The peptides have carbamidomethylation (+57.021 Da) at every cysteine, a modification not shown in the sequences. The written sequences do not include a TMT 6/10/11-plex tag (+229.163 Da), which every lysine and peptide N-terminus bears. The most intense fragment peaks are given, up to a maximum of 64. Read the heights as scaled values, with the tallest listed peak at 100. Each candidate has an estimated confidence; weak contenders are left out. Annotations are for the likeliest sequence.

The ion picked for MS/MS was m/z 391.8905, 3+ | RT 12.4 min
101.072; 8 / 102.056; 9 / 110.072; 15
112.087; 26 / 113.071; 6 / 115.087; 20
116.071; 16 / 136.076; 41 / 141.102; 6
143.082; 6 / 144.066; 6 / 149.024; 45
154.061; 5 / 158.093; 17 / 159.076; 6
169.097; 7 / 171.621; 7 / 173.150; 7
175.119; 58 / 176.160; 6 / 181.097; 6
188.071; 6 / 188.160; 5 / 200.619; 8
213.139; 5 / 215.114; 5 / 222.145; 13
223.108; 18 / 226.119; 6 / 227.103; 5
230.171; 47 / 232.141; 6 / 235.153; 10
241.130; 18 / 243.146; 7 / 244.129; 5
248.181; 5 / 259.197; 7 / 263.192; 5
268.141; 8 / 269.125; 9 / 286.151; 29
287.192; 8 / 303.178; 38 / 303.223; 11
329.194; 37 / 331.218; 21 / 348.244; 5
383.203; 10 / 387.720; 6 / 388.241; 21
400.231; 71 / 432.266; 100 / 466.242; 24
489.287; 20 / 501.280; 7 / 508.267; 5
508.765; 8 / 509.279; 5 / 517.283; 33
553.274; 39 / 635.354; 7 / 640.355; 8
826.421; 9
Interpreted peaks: 400.231 = y4; 175.119 = y1; 230.171 = tag ion; 303.178 = y3; 329.194 = y6^2; 517.283 = b3; 286.151 = y3-NH3; 112.087 = R-NH3 immonium; 331.218 = b1; 388.241 = b2; 489.287 = a3; 158.093 = y1-NH3; 303.223 = a1; 383.203 = y4-NH3; 826.421 = y8-NH3; 102.056 = E immonium; 200.619 = y4^2; 640.355 = y6-NH3; 232.141 = y2; 226.119 = int PAG; 387.720 = b5^2; 215.114 = y2-NH3
Possible identities:
1. TGETRPAGR [99%]
PTMs: only the fixed ones; Formula: C45[13C]4H85N16[15N]O16; Monoisotopic mass: 1172.6465 Da; Precursor error: +2.7 ppm; Matched intensity: 48%; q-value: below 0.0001; Measured neutral mass: 1172.650 Da; Order not shown by the fragments: T4-R5

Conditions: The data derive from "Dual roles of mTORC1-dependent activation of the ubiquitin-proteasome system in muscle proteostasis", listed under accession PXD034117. Derived from Mus musculus. The sample: material: skeletal muscle. The enzyme used for digestion was trypsin. The mass spectrometer used for acquisition was Q Exactive HF.